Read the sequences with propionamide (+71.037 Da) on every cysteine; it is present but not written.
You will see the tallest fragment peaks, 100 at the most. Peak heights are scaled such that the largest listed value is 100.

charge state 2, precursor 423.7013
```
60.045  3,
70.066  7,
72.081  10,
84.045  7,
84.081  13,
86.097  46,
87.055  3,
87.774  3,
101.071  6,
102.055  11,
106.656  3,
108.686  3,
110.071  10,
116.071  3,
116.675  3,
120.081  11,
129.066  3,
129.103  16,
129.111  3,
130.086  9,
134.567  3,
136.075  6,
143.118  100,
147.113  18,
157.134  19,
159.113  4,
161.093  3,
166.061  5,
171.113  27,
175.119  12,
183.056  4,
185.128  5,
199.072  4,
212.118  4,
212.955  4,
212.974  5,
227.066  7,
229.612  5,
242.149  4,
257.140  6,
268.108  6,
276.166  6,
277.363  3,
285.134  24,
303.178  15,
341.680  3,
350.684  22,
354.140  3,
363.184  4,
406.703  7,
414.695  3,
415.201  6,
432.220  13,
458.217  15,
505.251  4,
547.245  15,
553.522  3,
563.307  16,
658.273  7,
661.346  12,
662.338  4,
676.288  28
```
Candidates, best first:
- GLEDEQR [near certain]
Chemical formula: C33H55N11O15
Calculated mass: 845.3879 Da
Mass error: +0.2 ppm
Neutral mass: 845.388 Da
Peak identities: immonium E-H2O = 84.045; immonium L/I = 86.097; immonium Q = 101.071; immonium E = 102.055; a2 = 143.118; b2 = 171.113; y1 = 175.119; y2 = 303.178; parent-H2O 2+ = 414.695; y3 = 432.220; y4 = 547.245; y5-H2O = 658.273; y5 = 676.288

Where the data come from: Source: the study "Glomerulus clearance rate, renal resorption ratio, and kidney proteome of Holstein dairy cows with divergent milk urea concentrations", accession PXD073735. Organism: Bos taurus. The sample: strain: German Holstein; material: kidney cortex and medulla; medium: total mixed ration, 15% crude protein. Proteolysis: trypsin. Tandem mass spectra were obtained on Q Exactive HF.